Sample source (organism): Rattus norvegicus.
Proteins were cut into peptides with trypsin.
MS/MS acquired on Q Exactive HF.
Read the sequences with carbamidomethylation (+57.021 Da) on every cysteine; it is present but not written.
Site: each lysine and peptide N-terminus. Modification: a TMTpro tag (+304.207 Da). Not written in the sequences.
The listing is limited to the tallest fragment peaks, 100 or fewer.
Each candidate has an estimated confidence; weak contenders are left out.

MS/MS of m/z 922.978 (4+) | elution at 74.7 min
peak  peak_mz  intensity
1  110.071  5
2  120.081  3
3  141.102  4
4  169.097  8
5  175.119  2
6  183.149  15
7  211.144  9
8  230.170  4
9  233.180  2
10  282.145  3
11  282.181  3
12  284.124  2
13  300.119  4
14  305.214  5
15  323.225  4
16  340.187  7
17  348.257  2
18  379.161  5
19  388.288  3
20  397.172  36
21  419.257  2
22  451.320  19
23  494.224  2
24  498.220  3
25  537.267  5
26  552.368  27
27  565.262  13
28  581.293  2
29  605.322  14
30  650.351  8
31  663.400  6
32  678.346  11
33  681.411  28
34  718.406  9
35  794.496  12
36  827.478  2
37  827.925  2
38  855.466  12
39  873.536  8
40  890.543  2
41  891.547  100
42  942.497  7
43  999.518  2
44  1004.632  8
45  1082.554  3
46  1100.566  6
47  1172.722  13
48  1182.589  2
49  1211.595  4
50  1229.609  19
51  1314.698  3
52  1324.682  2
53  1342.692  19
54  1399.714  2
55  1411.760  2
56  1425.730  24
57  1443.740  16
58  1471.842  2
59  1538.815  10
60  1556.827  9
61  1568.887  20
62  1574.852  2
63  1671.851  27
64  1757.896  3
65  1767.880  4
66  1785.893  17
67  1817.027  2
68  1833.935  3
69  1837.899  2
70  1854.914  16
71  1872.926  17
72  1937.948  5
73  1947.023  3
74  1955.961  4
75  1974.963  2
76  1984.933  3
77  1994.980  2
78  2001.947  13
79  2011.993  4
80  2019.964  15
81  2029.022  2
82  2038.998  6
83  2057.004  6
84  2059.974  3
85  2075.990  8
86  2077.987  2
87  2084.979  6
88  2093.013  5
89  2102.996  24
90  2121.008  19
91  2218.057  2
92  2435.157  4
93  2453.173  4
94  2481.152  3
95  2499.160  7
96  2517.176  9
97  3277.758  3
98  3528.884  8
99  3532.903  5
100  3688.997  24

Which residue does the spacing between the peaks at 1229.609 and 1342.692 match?
The gap equals 113.083 and corresponds to leucine or isoleucine (L/I), which has a residue mass of 113.084.

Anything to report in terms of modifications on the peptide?
Yes. Reportable: oxidation on M16.

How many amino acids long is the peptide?
A total of 29 residues.

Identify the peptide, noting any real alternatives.
NADLHSGTELTLDNSM(+15.99)TPPSDPALPLETK (confidence 99%)

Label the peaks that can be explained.
110.07 -> immonium H; 141.10 -> internal PA-28; 169.10 -> internal PA; 183.15 -> internal LP-28; 211.14 -> internal LP; 282.15 -> internal PPS; 282.18 -> internal PAL; 284.12 -> internal DPA; 300.12 -> internal PSD; 305.21 -> tag ion; 340.19 -> internal PLE; 397.17 -> internal PPSD; 419.26 -> b1; 451.32 -> y1; 494.22 -> internal PPSDP; 552.37 -> y2; 565.26 -> internal PPSDPA; 581.29 -> internal PSDPAL; 605.32 -> b3; 663.40 -> y3-18; 681.41 -> y3; 718.41 -> b4; 794.50 -> y4; 855.47 -> b5; 873.54 -> y5-18; 891.55 -> y5; 942.50 -> b6; 999.52 -> b7; 1004.63 -> y6; 1082.55 -> b8-18; 1100.57 -> b8; 1172.72 -> y8; 1211.60 -> b9-18; 1229.61 -> b9; 1314.70 -> a10; 1324.68 -> b10-18; 1342.69 -> b10; 1425.73 -> b11-18; 1443.74 -> b11; 1471.84 -> y11; 1538.82 -> b12-18; 1556.83 -> b12; 1568.89 -> y12; 1671.85 -> b13; 1757.90 -> a14; 1767.88 -> b14-18; 1785.89 -> b14; 1854.91 -> b15-18; 1872.93 -> b15; 1955.96 -> b16-64; 2001.95 -> b16-18; 2019.96 -> b16; 2057.00 -> b17-64; 2093.01 -> a17; 2103.00 -> b17-18; 2121.01 -> b17; 2218.06 -> b18; 2453.17 -> b21-64; 2499.16 -> b21-18; 2517.18 -> b21

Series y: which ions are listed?
y1, y2, y3, y4, y5, y6, y8, y11 and y12.